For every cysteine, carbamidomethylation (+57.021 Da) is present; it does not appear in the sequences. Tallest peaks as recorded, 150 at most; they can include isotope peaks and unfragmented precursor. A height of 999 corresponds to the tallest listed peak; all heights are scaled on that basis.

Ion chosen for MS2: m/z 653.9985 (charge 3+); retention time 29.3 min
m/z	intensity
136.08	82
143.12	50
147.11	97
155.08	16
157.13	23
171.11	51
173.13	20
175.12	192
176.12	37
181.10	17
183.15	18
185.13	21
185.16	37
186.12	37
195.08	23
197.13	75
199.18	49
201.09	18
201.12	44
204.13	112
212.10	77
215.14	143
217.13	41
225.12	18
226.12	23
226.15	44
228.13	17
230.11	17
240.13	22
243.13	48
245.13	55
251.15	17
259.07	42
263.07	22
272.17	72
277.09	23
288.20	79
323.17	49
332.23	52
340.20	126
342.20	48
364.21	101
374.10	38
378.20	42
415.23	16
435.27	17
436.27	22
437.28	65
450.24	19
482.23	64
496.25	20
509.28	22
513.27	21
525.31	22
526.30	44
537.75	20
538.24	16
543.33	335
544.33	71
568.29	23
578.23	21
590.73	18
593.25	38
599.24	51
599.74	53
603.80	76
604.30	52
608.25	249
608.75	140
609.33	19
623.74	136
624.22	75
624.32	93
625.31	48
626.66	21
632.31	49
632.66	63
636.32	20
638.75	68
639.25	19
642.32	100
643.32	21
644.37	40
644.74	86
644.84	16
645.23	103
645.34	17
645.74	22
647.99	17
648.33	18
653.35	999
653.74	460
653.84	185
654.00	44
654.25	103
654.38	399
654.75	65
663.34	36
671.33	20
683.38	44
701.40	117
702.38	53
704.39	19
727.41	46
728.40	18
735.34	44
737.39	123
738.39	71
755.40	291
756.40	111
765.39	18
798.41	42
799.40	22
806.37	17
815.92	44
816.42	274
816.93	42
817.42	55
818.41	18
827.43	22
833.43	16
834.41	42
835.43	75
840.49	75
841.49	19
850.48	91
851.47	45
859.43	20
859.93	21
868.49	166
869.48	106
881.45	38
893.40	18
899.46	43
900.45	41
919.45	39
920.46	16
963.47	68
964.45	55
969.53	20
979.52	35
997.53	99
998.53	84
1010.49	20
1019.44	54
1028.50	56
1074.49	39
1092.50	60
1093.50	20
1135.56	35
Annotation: y1 +K at 147.11, y2 +G at 204.13, y3 +K at 332.23, y5 +PN at 543.33, y5++ at 272.17, y6 +T at 644.37, y7 +G at 701.40, y8 +D at 816.42, y9 +M[Oxidation] at 963.47, y9++ at 482.23, y10 +E at 1092.50, y15++ at 859.43, b2 +EI at 243.13, b5 +DRQ at 642.32, b6 +L at 755.40, b6++ at 378.20, b7 +I at 868.49, b8 +E at 997.53, y2-H2O at 186.12, y5-NH3 at 526.30, y7-H2O at 683.38, y7-H2O++ at 342.20, y8-H2O at 798.41, y9-CH4SO at 899.46, y10-CH4SO at 1028.50, y10-H2O at 1074.49, y10-H2O++ at 537.75, y10-NH3++ at 538.24, y15-CH4SO++ at 827.43, b2-H2O at 225.12, b4-H2O at 496.25, b6-H2O at 737.39, b6-NH3 at 738.39, b7-H2O at 850.48, b7-NH3 at 851.47, b8-H2O at 979.52, b14-NH3++ at 806.37, a2 at 215.14, a6 at 727.41, a7 at 840.49, a8 at 969.53, precursor-H2O+++ at 647.99, internal PN at 212.10, internal EM[Oxidation]-H2O at 259.07, internal M[Oxidation]D at 263.07, internal EM[Oxidation] at 277.09, internal PNK at 340.20, internal IDRQ at 513.27, y5 13C at 544.33, b5 13C at 643.32, precursor-H2O+++ 13C at 648.33, b6 13C at 756.40, y8-H2O 13C at 799.40, y8 13C at 817.42, y15++ 13C at 859.93, b8 13C at 998.53, y10 13C at 1093.50
Peptide: EIDRQLIEM[Oxidation]DGTPNKGK (0.99)
Modifications: oxidation on M9 | Formula: C81H138N24O30S | Precursor mass error: +0.3 ppm | Share of listed intensity explained: 39% | Backbone bonds with an ion: 12 of 16 | Precursor neutral mass: 1958.974 Da | Residues the ladder does not order: E1-I2, D3-Q5, P13-N14

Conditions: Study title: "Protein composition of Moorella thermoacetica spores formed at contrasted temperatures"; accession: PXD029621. Organism of origin: Moorella thermoacetica ATCC 39073. Recorded for this sample: strain: ATCC 39073; material: spores; treatment: sporulation at 55 °C; medium: meat liver agar; extract: total spore protein extract. Enzyme used for proteolysis: trypsin. Instrument: Exactive Plus; fragmentation: HCD.